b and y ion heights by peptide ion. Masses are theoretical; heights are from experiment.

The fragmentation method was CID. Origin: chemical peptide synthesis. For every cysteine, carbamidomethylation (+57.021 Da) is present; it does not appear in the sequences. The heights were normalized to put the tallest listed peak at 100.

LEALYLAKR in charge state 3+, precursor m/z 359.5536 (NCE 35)
#1 [175.119, 2] = y1+
#2 [243.134, 11] = b2+
#3 [244.171, 2] = y4++
#4 [325.703, 3] = y5++
#5 [374.251, 1] = y3+
#6 [382.245, 4] = y6++
#7 [417.763, 100] = y7++
#8 [482.285, 38] = y8++
#9 [487.335, 2] = y4+
#10 [650.398, 2] = y5+

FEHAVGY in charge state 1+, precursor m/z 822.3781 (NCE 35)
#1 [277.118, 1] = b2+
#2 [338.171, 2] = y3+
#3 [414.177, 12] = b3+
#4 [485.214, 35] = b4+
#5 [546.267, 18] = y5+
#6 [584.283, 100] = b5+
#7 [641.304, 43] = b6+

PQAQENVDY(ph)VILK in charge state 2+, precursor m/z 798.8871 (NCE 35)
#1 [226.119, 5] = b2+
#2 [260.197, 12] = y2+
#3 [297.156, 18] = b3+
#4 [373.281, 12] = y3+
#5 [425.214, 16] = b4+
#6 [465.241, 1] = y7++
#7 [472.349, 10] = y4+
#8 [522.262, 1] = y8++
#9 [554.257, 31] = b5+
#10 [586.784, 1] = y9++
#11 [650.813, 10] = y10++
#12 [668.300, 16] = b6+
#13 [686.331, 6] = y11++
#14 [715.379, 53] = y5+
#15 [750.361, 54] = y12++
#16 [767.368, 29] = b7+
#17 [830.406, 47] = y6+
#18 [882.395, 41] = b8+
#19 [929.474, 31] = y7+
#20 [1043.517, 85] = y8+
#21 [1125.425, 25] = b9+
#22 [1172.560, 24] = y9+
#23 [1224.493, 48] = b10+
#24 [1300.618, 2] = y10+
#25 [1337.577, 34] = b11+
#26 [1371.656, 100] = y11+
#27 [1450.661, 19] = b12+